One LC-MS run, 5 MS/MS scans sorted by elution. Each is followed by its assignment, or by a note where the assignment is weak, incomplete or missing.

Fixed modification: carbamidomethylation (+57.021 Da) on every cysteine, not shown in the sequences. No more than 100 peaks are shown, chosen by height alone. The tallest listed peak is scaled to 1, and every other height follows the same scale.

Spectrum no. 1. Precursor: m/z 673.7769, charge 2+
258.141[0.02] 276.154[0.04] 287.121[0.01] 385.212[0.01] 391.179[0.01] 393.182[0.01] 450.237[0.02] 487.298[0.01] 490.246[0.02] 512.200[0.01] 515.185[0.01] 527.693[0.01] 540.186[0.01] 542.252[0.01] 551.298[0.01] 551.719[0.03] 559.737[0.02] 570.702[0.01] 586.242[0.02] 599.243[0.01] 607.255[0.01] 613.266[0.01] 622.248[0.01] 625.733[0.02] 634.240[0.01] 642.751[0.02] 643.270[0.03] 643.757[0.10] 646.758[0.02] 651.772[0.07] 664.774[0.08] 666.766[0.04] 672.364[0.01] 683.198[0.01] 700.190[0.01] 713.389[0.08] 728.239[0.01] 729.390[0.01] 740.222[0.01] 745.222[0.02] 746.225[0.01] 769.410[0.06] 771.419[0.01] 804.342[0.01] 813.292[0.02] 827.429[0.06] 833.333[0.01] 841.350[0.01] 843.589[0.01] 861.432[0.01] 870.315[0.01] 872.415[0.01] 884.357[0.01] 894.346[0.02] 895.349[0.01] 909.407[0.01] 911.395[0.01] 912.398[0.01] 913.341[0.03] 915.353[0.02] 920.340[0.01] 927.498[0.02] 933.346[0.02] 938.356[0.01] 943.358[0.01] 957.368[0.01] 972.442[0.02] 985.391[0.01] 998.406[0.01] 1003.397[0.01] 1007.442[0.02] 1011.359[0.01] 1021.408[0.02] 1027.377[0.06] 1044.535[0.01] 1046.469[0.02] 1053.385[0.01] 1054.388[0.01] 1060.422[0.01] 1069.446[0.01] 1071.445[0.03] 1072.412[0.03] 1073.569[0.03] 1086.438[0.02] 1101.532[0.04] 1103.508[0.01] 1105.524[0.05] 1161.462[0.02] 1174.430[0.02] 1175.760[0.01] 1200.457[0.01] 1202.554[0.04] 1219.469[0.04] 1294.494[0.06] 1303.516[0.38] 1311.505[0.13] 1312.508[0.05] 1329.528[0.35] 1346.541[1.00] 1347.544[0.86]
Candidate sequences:
* NAGTAEFLVDEK and an iron(III) ion in place of three protons (+52.911 Da), position not fixed by the fragments - 40%
* another sequence or form - 60%
Annotation:
p 1346.541
p isotope 1347.544
p-H2O 2+ 664.774
y2 276.154
y10 1161.462
y9-H2O 1086.438
y4 490.246
y2-H2O 258.141
y8 1003.397
b11 1200.457
y8-H2O 985.391
y3 391.179
b10-H2O 1053.385
b9-H2O 938.356
b10-H2O isotope 1054.388

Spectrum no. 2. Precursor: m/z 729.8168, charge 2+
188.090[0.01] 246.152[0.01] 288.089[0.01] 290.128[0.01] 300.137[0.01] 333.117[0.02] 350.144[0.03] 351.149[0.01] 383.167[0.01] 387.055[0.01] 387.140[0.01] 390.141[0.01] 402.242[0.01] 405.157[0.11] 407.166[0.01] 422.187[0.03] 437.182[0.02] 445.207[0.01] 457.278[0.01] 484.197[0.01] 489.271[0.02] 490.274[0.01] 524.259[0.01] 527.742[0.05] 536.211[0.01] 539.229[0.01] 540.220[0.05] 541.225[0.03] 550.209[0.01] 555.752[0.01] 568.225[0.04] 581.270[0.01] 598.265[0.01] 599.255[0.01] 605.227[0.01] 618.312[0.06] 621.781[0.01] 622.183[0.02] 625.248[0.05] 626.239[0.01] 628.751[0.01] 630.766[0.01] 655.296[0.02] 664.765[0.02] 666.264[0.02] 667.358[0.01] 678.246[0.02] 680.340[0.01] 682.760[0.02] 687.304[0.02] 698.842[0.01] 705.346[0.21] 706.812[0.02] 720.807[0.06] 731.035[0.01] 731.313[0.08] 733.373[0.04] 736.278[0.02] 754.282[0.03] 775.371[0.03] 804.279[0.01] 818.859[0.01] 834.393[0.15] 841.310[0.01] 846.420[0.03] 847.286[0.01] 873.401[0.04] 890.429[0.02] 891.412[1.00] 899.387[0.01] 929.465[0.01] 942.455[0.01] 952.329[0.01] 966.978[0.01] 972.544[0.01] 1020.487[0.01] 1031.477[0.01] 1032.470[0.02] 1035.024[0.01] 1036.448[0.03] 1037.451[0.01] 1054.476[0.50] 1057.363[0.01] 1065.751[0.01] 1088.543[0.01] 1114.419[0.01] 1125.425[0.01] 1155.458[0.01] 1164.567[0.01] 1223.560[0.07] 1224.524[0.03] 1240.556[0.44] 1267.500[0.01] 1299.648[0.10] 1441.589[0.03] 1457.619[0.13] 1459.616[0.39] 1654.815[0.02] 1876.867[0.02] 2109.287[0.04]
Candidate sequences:
* SMW(+15.99)FGESESNIR - 70%
* SM(+15.99)WFGESESNIR - 5%
* another sequence or form - 25%
Same sequence; the site is what is uncertain.
Annotation, taking the likeliest candidate:
y8 891.412
y10 1240.556
y6 705.346
y7 834.393
y5 618.312
p-H2O 2+ 720.807
b5 625.248
y8-H2O 873.401
b4 568.225
b6 754.282
b6-H2O 736.278
y4 489.271
b8-H2O 952.329
int(W(+15.99)FG) 407.166
b7 841.310
y9-H2O 1020.487
b4-H2O 550.209
int(W(+15.99)FGE) 536.211
b11-NH3 1267.500
y3 402.242

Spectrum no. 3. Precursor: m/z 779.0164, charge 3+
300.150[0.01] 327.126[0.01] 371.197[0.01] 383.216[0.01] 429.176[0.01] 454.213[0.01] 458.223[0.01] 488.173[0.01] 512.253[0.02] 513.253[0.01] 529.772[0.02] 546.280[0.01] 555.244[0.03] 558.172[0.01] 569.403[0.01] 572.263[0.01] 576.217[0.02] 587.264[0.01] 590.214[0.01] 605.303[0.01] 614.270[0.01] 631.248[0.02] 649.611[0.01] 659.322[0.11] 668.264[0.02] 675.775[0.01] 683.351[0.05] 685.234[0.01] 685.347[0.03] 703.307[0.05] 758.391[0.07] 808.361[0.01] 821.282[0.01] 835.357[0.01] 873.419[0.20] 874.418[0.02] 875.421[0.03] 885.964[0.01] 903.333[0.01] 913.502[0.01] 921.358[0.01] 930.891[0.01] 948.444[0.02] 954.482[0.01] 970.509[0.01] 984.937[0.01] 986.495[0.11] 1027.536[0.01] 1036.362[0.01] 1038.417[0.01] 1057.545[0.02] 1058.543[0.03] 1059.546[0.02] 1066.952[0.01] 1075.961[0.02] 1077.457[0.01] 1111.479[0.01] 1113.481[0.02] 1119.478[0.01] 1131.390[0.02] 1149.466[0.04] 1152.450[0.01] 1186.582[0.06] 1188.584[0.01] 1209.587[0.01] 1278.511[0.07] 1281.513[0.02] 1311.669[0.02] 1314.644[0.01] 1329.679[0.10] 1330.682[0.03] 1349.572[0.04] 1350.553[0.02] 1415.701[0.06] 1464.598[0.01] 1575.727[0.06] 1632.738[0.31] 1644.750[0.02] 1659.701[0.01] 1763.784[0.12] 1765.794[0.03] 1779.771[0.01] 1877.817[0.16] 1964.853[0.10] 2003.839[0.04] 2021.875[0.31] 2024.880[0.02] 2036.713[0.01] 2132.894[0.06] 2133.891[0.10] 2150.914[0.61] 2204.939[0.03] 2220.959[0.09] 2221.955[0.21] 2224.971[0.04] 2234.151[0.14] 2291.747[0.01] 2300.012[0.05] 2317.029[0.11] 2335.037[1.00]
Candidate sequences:
* IAEGSNMGCTQEAIDVFEAHR - 99%
Chemical formula: C96H151N29O35S2
Error: -4.1 ppm
Share of listed intensity explained: 75%
Protein's organism: Periconia digitata
Annotation:
p 2335.037
y19 2150.914
y18 2021.875
y14 1632.738
y20 2221.955
y7 873.419
y16 1877.817
y15 1763.784
y5 659.322
y8 986.495
y19-NH3 2133.891
y17 1964.853
b12 1278.511
y6 758.391
y19-H2O 2132.894
y13 1575.727
y12 1415.701
y10 1186.582
b7 703.307
y18-H2O 2003.839
b11 1149.466
b6-NH3 555.244
y20-NH3 2204.939
y4 512.253
y19 2+ 1075.961
y7 isotope 874.418
y9 1057.545
y19-H2O 2+ 1066.952
y3 383.216
b4 371.197
b6 572.263
y11 1314.644
y4 isotope 513.253
y16-NH3 2+ 930.891
b5 458.223
y14-NH3 2+ 808.361
b16-NH3 1659.701
y20 2+ 1111.479
b9-NH3 903.333

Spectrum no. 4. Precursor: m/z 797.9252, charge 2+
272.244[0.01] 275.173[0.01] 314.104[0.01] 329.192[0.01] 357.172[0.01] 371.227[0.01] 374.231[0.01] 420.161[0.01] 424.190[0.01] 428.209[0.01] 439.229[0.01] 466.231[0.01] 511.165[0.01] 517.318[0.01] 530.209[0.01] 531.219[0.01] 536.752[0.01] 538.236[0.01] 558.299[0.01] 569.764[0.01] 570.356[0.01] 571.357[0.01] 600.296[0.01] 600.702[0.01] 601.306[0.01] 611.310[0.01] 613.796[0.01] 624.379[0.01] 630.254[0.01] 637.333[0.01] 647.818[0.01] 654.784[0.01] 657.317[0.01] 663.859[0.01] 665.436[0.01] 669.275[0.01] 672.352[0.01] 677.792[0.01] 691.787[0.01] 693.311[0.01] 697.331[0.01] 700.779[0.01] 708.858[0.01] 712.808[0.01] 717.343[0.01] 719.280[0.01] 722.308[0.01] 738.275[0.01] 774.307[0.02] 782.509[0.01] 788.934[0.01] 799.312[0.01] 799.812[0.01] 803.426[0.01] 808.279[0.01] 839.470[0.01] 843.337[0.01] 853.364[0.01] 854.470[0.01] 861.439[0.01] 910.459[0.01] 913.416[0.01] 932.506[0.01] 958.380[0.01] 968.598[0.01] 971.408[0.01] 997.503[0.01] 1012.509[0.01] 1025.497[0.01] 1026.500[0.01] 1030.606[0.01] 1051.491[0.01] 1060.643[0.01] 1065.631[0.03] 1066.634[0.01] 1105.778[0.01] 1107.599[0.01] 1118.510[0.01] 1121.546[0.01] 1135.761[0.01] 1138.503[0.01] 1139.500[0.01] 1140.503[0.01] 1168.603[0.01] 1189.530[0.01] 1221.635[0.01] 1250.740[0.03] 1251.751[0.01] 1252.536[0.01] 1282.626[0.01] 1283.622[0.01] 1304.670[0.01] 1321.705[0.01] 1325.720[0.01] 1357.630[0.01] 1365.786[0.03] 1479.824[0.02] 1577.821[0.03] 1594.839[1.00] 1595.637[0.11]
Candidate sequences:
* DNN(+0.98)GKPWVLPVVQK - 85%
* another sequence or form - 15%
Chemical formula: C73H115N19O21
Error: -9.8 ppm
Share of listed intensity explained: 71%
Protein's organism: Periconia digitata
Annotation:
p 1594.839
y9 1065.631
y11 1250.740
y12 1365.786
y13 1479.824
p-H2O 2+ 788.934
y9 isotope 1066.634
y5 570.356
y7 782.509
b9 1025.497
b11 2+ 611.310
y5 isotope 571.357
b9 isotope 1026.500
b5 530.209
b11 1221.635
y3 374.231
y11 isotope 1251.751
y8 968.598
a9 997.503
y2 275.173

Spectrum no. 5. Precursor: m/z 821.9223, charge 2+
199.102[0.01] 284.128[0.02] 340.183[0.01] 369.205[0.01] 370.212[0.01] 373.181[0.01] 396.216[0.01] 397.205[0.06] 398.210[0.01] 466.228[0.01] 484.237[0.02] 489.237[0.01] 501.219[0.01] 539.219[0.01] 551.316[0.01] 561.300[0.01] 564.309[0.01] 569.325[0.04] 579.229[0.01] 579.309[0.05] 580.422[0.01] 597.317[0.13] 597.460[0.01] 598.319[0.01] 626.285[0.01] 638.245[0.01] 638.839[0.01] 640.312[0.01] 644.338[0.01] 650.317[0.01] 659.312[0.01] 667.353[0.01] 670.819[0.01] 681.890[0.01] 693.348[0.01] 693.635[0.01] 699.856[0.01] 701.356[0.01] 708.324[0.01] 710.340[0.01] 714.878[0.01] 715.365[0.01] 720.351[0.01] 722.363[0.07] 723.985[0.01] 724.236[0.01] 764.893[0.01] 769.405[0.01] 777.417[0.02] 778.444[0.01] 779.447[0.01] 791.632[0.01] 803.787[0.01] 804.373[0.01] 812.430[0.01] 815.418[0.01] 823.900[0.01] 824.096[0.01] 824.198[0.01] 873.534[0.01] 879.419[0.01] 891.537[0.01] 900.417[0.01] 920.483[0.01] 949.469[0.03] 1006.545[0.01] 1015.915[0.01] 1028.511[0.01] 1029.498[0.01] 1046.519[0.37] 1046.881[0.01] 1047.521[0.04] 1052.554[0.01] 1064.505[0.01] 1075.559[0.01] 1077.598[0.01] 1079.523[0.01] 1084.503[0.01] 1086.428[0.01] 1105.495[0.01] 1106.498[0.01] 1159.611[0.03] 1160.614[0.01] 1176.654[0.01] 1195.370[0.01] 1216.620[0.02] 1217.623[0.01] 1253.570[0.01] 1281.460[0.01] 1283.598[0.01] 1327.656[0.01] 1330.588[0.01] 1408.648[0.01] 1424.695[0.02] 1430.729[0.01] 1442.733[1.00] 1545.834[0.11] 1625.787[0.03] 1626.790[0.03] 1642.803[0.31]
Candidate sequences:
* SLPEGLPGDNVGFNVK - 90%
Chemical formula: C73H115N19O24
Error: -3.8 ppm
Share of listed intensity explained: 68%
Annotation:
y14 1442.733
y10 1046.519
b6 597.317
int(LPEG) 397.205
b6-H2O 579.309
y10 isotope 1047.521
a6 569.325
y11 1159.611
y9 949.469
b5 484.237
y14-H2O 1424.695
y12 1216.620
y7 777.417
y5 564.309
y10-H2O 1028.511
y12 isotope 1217.623
b5-H2O 466.228
y11 isotope 1160.614
b6 isotope 598.319
y15-H2O 2+ 769.405
int(LPEG) isotope 398.210
int(LPE) 340.183
b13 1283.598
y10-NH3 1029.498
b11 1079.523
y13-H2O 1327.656

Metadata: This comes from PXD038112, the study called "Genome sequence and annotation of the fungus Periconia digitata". The sample was sourced from Periconia digitata. Conditions of this sample: strain: Y3 (CNCM I-4278); material: mycelium. The proteins had been digested by trypsin. Instrument of acquisition: timsTOF Pro.